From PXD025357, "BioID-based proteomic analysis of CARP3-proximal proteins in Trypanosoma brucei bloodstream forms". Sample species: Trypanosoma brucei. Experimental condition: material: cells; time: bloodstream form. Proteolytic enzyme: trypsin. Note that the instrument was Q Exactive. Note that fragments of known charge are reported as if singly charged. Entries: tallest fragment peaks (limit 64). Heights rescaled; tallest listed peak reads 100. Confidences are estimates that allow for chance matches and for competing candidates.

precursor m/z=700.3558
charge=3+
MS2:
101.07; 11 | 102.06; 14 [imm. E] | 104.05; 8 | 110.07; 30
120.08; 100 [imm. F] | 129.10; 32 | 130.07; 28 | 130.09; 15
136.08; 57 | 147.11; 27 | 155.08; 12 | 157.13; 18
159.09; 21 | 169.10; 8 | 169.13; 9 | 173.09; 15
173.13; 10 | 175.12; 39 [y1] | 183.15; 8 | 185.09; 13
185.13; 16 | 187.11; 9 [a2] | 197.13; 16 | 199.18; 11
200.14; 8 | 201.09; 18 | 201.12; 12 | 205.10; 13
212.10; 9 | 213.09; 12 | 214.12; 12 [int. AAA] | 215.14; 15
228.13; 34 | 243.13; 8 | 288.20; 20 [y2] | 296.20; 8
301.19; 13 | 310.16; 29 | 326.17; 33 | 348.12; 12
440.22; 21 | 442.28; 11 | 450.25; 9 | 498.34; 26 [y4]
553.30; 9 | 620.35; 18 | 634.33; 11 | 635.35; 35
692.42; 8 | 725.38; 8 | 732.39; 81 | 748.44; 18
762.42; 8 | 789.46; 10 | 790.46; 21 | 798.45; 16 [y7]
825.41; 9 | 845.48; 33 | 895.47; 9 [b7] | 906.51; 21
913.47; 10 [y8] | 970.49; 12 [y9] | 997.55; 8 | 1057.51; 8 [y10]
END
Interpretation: DVLK(bio)AAAFSGDGNEPIIR
Certainty: 35%